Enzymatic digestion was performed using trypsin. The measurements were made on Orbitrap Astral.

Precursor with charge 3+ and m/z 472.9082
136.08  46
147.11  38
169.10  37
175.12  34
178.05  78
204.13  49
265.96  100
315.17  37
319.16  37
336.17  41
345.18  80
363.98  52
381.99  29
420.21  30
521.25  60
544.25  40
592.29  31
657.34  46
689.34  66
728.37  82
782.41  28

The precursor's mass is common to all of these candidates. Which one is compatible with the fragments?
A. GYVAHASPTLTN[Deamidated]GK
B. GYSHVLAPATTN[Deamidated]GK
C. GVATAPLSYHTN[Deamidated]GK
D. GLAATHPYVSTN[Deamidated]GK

Choice B, GYSHVLAPATTN[Deamidated]GK.

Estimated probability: 99%
Annotation:
- 728.37: b7
- 345.18: y7²⁺
- 689.34: y7
- 521.25: y5
- 204.13: y2
- 657.34: b6
- 136.08: immonium Y
- 336.17: y7-H2O²⁺
- 544.25: b5
- 147.11: y1
- 169.10: internal AP
- 319.16: y3
- 592.29: y6
- 420.21: y4